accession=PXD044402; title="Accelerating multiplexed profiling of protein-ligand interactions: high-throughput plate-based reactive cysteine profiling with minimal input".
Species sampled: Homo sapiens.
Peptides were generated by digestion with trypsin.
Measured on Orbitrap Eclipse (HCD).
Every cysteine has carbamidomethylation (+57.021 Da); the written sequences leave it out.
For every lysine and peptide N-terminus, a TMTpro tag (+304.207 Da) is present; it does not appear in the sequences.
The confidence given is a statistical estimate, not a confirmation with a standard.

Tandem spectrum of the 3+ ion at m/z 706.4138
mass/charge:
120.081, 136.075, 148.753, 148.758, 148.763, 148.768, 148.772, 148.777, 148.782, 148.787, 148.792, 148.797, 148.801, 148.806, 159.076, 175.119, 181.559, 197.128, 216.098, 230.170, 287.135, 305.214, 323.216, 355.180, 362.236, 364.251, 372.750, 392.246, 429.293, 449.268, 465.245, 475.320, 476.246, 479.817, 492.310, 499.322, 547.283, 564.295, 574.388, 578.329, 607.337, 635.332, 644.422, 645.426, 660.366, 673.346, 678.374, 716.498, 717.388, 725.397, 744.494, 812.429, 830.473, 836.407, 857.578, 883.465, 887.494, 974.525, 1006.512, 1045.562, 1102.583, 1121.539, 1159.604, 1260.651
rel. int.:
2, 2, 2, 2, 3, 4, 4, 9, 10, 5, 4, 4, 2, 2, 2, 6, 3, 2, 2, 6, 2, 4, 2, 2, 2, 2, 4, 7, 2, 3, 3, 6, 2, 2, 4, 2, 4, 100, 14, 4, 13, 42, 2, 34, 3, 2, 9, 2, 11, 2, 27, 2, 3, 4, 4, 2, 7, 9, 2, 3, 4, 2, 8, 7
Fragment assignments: y1 +R at 175.119, y4 +TAE at 476.246, y5 +A at 547.283, y6 +L at 660.366, y7 +G at 717.388, y8 +L at 830.473, y9 +G at 887.494, y10 +S at 974.525, y11 +A at 1045.562, y12 +G at 1102.583, y13 +G at 1159.604, y14 +T at 1260.651, b1 +G at 362.236, b2 +L at 475.320, b3 +V at 574.388, b4 +A at 645.426, b5 +V at 744.494, b6 +I at 857.578, y2-NH3 at 287.135, a5 at 716.498, internal-TGG at 216.098, intact tag at 305.214
Likeliest peptide: GLVAVITGGASGLGLATAER - firm, 99%
Modified residues: only the fixed ones
Formula: C86[13C]7H162N24[15N]2O29
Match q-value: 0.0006
Protein match: 3-hydroxyacyl-CoA dehydrogenase type-2 (HSD17B10, Q99714)
Order not fixed by the main ion series: T17-E19